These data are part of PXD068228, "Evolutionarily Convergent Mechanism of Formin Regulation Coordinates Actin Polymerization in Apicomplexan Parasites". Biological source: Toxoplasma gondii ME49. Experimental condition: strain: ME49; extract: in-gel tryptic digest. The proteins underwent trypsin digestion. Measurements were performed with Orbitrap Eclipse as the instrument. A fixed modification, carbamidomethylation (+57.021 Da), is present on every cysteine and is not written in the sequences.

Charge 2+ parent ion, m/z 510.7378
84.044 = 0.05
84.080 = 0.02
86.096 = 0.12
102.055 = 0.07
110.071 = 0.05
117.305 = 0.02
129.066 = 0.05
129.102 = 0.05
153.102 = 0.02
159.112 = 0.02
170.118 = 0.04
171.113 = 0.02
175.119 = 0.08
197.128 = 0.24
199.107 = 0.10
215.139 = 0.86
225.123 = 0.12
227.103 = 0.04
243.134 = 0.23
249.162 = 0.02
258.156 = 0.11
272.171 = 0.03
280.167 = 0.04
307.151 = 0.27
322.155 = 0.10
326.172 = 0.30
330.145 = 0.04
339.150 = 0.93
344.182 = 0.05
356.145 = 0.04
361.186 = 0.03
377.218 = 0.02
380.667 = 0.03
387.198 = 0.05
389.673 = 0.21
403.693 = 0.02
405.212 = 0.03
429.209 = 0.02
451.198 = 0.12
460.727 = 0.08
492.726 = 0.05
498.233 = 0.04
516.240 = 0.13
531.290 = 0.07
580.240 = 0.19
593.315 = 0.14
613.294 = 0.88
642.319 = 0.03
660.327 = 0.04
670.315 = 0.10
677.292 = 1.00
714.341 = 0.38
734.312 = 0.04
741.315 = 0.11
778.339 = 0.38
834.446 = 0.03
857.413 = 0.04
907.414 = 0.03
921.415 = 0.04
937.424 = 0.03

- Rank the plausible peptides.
  EITPEEM[Oxidation]R
Est. probability: 99%

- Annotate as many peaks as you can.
  - immonium E-H2O, 84.044
- immonium L/I, 86.096
- a1, 102.055
- internal TP-CO, 171.113
- y1, 175.119
- internal TP, 199.107
- a2, 215.139
- b2-H2O, 225.123
- internal PE, 227.103
- b2, 243.134
- y2-CH4SO, 258.156
- y5-CH4SO++, 307.151
- y2, 322.155
- b3-H2O, 326.172
- y5-H2O++, 330.145
- y5++, 339.150
- b3, 344.182
- internal PEE, 356.145
- y6-H2O++, 380.667
- y3-CH4SO, 387.198
- y6++, 389.673
- y3, 451.198
- y4-CH4SO, 516.240
- y4, 580.240
- y5-CH4SO, 613.294
- y5, 677.292
- y6-CH4SO, 714.341
- y6, 778.339

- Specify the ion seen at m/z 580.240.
  The ion y4 accounts for m/z 580.240: the last 4 residues (EEMR), charge 1+.